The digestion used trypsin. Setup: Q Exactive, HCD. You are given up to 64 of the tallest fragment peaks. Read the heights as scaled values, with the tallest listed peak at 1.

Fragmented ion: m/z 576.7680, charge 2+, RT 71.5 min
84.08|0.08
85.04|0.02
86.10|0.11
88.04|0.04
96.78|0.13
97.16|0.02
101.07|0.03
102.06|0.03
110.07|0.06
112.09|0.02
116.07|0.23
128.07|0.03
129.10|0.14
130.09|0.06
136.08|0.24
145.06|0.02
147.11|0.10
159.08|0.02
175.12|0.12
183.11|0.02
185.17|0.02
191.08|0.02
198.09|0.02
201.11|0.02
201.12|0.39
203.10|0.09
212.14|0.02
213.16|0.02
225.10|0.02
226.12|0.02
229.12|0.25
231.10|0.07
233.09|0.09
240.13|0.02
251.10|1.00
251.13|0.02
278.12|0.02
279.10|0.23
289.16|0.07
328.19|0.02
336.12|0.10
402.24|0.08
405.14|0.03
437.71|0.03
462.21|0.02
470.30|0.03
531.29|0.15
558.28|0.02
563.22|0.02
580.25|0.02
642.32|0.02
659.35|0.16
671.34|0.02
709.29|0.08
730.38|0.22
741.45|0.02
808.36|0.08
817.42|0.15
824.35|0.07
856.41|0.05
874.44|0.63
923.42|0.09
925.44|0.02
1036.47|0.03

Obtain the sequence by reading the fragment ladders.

Taking the precursor at m/z 576.7680 with its charge of 2+, we get a neutral mass of 1151.521 Da.

Stepping through the y ions from the C-terminus, beginning from water plus a proton (19.018):
y1 175.12: +156.10 = R
y2 289.16: +114.04 = N
y3 402.24: +113.08 = L/I
y4 531.29: +129.05 = E
y5 659.35: +128.06 = Q
y6 730.38: +71.03 = A
y7 817.42: +87.04 = S
y8 874.44: +57.02 = G
MH+ - last y ion: 278.09 = a gap, perhaps D + Y, or M + M(+15.99)

With a proton (1.007) as the starting point, the b ladder from the N-terminus reads:
b2 279.10: +278.09 = a gap, perhaps D + Y, or F + M, or M + M(+15.99)
b3 336.12: +57.02 = G

Sequence with mass gaps: (278.09 Da)GSAQELNR. Each L may be isoleucine.

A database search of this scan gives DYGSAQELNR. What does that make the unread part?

The gap of 278.09 is DY, calculated 278.090.
Whole peptide: calculated 1151.521 Da, measured 1151.521.

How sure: near certain, 99%
Peak annotations:
y1: 175.12
y2: 289.16
y3: 402.24
y4: 531.29
y5: 659.35
y6: 730.38
y7: 817.42
y8: 874.44
b2: 279.10
b3: 336.12
y5-NH3: 642.32
b4-H2O: 405.14
a1: 88.04
a2: 251.10
GS internal: 145.06
SA internal: 159.08
Imm-L/I: 86.10
Imm-Q: 101.07
Imm-E: 102.06
Imm-R-NH3: 112.09
Imm-Y: 136.08